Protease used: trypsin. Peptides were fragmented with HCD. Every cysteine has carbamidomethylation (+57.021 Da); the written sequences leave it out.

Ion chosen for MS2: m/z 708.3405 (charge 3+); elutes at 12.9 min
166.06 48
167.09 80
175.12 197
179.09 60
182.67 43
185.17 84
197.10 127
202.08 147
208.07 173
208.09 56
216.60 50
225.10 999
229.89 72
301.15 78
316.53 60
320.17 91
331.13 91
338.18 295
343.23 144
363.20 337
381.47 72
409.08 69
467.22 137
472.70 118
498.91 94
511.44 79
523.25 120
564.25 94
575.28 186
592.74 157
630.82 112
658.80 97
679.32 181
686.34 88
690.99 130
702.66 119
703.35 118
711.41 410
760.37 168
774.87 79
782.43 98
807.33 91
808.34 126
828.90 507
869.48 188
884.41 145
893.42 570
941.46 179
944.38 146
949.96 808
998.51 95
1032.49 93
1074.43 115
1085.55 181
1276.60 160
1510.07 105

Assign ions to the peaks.
175.12: y1
197.10: a2
202.08: int(NS)
225.10: b2
320.17: b3-H2O
338.18: b3
363.20: y3
467.22: b4
575.28: y5
702.66: p-NH3(3+)
703.35: y6
760.37: y14(2+)
774.87: b14(2+)
828.90: y15(2+)
884.41: y16-H2O(2+)
893.42: y16(2+)
941.46: y17-NH3(2+)
949.96: y17(2+)
1032.49: y10
1276.60: y12

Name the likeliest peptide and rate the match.
* SHLEHSRPFGNSAQPDSTR	very strong

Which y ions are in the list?
y1, y3, y5, y6, y10, y12, y14, y15, y16 and y17.

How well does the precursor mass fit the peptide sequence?
m/z (calc) = 708.3386; error = +2.7 ppm.